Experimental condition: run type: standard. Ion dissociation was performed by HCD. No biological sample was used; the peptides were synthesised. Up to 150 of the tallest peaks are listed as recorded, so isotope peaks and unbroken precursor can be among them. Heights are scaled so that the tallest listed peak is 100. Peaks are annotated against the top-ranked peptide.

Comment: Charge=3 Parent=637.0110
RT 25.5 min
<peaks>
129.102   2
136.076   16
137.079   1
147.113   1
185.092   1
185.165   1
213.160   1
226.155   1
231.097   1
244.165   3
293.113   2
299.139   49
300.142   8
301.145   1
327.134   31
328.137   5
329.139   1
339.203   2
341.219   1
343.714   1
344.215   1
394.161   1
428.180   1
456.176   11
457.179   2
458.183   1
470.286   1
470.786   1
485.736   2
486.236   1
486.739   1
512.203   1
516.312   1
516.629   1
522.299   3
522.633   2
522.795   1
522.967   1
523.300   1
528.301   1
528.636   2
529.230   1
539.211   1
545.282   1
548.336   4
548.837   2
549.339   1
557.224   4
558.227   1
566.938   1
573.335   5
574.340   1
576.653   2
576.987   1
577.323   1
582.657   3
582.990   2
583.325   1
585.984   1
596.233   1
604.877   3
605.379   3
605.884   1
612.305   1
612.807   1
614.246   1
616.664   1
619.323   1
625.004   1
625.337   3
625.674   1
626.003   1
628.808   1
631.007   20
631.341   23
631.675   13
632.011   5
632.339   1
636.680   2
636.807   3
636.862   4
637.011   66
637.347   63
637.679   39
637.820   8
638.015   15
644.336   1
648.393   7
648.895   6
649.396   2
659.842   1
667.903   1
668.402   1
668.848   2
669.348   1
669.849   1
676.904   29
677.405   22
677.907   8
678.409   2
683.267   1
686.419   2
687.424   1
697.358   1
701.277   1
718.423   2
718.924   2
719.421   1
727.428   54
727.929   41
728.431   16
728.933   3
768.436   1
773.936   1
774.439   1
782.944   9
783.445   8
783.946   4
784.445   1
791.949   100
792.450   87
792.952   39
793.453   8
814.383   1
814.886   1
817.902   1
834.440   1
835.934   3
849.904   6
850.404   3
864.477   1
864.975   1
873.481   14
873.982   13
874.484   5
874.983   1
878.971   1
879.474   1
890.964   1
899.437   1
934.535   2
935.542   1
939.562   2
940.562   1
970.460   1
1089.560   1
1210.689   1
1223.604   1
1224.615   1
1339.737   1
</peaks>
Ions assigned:
- 147.113: y1
- 244.165: y2
- 516.312: y5
- 573.335: y6
- 686.419: y7
- 343.714: y7++
- 939.562: y10
- 470.286: y10++
- 548.336: y11++
- 604.877: y12++
- 648.393: y13++
- 676.904: y14++
- 727.428: y15++
- 791.949: y16++
- 528.301: y16+++
- 873.481: y17++
- 582.657: y17+++
- 327.134: b2
- 456.176: b3
- 557.224: b4
- 614.246: b5
- 701.277: b6
- 970.460: b8
- 485.736: b8++
- 1223.604: b11
- 612.305: b11++
- 668.848: b12++
- 697.358: b13++
- 129.102: y1-H2O
- 226.155: y2-H2O
- 667.903: y14-H2O++
- 718.423: y15-H2O++
- 782.944: y16-H2O++
- 864.477: y17-H2O++
- 539.211: b4-H2O
- 596.233: b5-H2O
- 683.267: b6-H2O
- 659.842: b12-H2O++
- 299.139: a2
- 428.180: a3
- 529.230: a4
- 631.007: p-H2O+++
- 637.011: p+++
- 185.165: int VI-CO
- 213.160: int VI
- 231.097: int ET
- 293.113: int YE
- 394.161: int YET
- 136.076: immonium Y
- 137.079: immonium Y 13C
- 300.142: a2 13C
- 301.145: a2 13C2
- 328.137: b2 13C
- 329.139: b2 13C2
- 344.215: y7++ 13C
- 457.179: b3 13C
- 458.183: b3 13C2
- 470.786: y10++ 13C
- 486.236: b8++ 13C
- 486.739: b8++ 13C2
- 528.636: y16+++ 13C
- 548.837: y11++ 13C
- 549.339: y11++ 13C2
- 558.227: b4 13C
- 574.340: y6 13C
- 582.990: y17+++ 13C
- 583.325: y17+++ 13C2
- 605.379: y12++ 13C
- 605.884: y12++ 13C2
- 612.807: b11++ 13C
- 631.341: p-H2O+++ 13C
- 631.675: p-H2O+++ 13C2
- 632.011: p-H2O+++ 13C3
- 637.347: p+++ 13C
- 637.679: p+++ 13C2
- 638.015: p+++ 13C3
- 648.895: y13++ 13C
- 649.396: y13++ 13C2
- 668.402: y14-H2O++ 13C
- 669.348: b12++ 13C
- 669.849: b12++ 13C2
- 677.405: y14++ 13C
- 677.907: y14++ 13C2
- 678.409: y14++ 13C3
- 687.424: y7 13C
- 718.924: y15-H2O++ 13C
- 719.421: y15-H2O++ 13C2
- 727.929: y15++ 13C
- 728.431: y15++ 13C2
- 728.933: y15++ 13C3
- 783.445: y16-H2O++ 13C
- 783.946: y16-H2O++ 13C2
- 784.445: y16-H2O++ 13C3
- 792.450: y16++ 13C
- 792.952: y16++ 13C2
- 793.453: y16++ 13C3
- 864.975: y17-H2O++ 13C
- 873.982: y17++ 13C
- 874.484: y17++ 13C2
- 874.983: y17++ 13C3
- 940.562: y10 13C
- 1224.615: b11 13C
Candidates:
#1 YYETGSIRPGVIGGSKPK (99%)
Elemental formula: C86H137N23O26; Monoisotopic mass: 1908.0105 Da; Precursor error: +0.3 ppm; Intensity explained: 94%; Observed mass: 1908.011 Da; Stretches of unproven order: P9-V11, G14-K16